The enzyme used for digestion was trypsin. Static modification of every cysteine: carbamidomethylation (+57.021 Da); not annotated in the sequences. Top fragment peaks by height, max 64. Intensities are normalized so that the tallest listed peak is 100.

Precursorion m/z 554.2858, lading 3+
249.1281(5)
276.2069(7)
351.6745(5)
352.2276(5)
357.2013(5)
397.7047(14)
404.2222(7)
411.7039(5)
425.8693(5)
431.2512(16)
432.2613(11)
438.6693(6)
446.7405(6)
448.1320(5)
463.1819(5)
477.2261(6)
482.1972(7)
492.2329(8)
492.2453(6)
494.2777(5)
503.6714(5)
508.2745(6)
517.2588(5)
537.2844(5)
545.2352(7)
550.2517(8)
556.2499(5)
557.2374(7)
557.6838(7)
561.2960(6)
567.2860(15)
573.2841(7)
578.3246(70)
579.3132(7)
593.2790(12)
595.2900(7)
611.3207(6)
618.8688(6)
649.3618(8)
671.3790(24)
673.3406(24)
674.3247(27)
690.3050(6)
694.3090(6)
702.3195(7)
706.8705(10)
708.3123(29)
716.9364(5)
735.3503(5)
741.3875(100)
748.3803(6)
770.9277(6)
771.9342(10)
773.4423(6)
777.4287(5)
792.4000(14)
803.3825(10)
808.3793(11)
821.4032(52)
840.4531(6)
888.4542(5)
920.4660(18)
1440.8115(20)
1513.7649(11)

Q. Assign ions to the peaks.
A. b2 (249.1281); y4 (431.2512); internal YFGN (482.1972); b4 (492.2453); y5-NH3 (561.2960); y5 (578.3246); b5 (593.2790); y11(2+) (649.3618); b6-H2O (690.3050); y12(2+) (706.8705); b6 (708.3123); y6 (741.3875); y13-H2O(2+) (748.3803); b7-H2O (803.3825); b7 (821.4032); y7 (840.4531); b8 (920.4660); y13 (1513.7649)

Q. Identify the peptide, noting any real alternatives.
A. {"FTDKTDLVYFGNLK": 0.99}